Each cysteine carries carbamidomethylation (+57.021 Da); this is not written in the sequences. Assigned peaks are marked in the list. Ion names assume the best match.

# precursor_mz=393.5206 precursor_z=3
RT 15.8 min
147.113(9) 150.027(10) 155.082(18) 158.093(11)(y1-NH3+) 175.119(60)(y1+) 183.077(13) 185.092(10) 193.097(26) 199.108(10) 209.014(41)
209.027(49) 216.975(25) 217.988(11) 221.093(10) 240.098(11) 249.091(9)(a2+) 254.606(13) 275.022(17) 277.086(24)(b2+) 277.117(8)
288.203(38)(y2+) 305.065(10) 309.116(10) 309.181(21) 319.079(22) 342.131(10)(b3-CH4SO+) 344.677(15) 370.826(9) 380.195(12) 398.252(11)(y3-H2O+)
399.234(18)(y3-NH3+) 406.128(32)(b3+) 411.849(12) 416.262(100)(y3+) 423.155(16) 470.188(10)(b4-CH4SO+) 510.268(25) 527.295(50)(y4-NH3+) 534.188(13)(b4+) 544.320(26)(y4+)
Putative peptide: M[Oxidation]EEQTQQIR
Confidence: 99%
Modifications: oxidation on M1 | Formula: C46H79N15O19S | Precursor error: +0.2 ppm | Backbone bonds with an ion: 7 of 8 | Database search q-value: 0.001 | From protein: Apolipoprotein E (Apoe, P08226) | Position in protein: 253-261

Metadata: Origin (species): Mus musculus. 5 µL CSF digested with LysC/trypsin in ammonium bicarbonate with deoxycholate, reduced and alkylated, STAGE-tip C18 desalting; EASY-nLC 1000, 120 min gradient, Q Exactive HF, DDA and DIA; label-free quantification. Sample conditions: material: cerebrospinal fluid. Enzyme used for proteolysis: trypsin. Note that the data were acquired on Q Exactive HF with HCD fragmentation.